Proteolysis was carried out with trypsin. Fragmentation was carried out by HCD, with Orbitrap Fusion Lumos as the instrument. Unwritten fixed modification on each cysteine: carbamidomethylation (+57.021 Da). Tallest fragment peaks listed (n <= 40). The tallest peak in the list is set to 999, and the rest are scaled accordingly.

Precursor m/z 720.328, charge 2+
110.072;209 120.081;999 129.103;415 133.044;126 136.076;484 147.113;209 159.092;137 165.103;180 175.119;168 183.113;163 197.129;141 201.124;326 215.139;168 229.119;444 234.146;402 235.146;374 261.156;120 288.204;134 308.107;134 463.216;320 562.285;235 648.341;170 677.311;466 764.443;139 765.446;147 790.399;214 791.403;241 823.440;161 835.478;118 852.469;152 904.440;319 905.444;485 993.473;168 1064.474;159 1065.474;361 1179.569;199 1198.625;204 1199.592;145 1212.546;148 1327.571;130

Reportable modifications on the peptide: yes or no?
No modification to report.

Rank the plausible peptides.
LDFCNLDVNDSK 0.99

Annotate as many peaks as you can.
120.081 imm F, 129.103 y1-H2O, 133.044 imm C(cam), 147.113 y1, 201.124 a2, 229.119 b2, 234.146 y2, 308.107 internal FC, 463.216 y4, 562.285 y5, 677.311 y6, 790.399 y7, 904.440 y8, 1064.474 y9

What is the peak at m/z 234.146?
The peak at m/z 234.146 comes from y2, that is, the last 2 residues (SK), charge 1+.

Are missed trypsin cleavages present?
None were missed.

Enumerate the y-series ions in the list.
y1, y2, y4, y5, y6, y7, y8 and y9.

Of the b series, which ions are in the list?
b2.